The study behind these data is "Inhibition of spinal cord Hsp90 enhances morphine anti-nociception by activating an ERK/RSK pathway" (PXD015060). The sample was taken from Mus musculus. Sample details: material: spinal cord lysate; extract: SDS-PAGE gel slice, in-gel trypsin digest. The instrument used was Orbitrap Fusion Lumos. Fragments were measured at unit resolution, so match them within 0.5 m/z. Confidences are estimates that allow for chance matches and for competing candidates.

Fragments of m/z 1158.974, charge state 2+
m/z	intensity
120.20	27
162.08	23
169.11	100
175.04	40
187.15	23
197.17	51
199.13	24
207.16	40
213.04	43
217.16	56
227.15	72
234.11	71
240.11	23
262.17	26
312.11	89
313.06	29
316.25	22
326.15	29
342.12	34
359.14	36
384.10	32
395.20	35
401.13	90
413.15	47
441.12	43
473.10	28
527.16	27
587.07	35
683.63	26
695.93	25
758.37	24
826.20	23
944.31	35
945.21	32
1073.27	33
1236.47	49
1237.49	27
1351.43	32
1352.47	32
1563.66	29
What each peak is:
| m/z | ion |
|---|---|
| 120.20 | immonium F |
| 175.04 | y1 |
| 234.11 | a2 |
| 262.17 | b2 |
| 342.12 | b3-NH3 |
| 359.14 | b3 |
| 401.13 | y3 |
| 441.12 | b4-NH3 |
| 587.07 | y4 |
| 826.20 | y6-NH3 |
| 944.31 | y7 |
| 1073.27 | y8 |
| 1236.47 | y9 |
| 1237.49 | y9 M+1 |
| 1351.43 | y10 |
| 1352.47 | y10 M+1 |
| 1563.66 | y12 |
Peptide: NFPVDT[+79.9663]PDDYETQQWPER
Match confidence: 0.99
Competing matches: nothing close
Modifications: phosphorylation on T6; Share of listed intensity explained: 42%; Protein's organism: Mus musculus; Precursor neutral mass: 2315.933 Da; Order not shown by the fragments: N1-F2, V4-T6, P7-D8, T12-Q14, P16-E17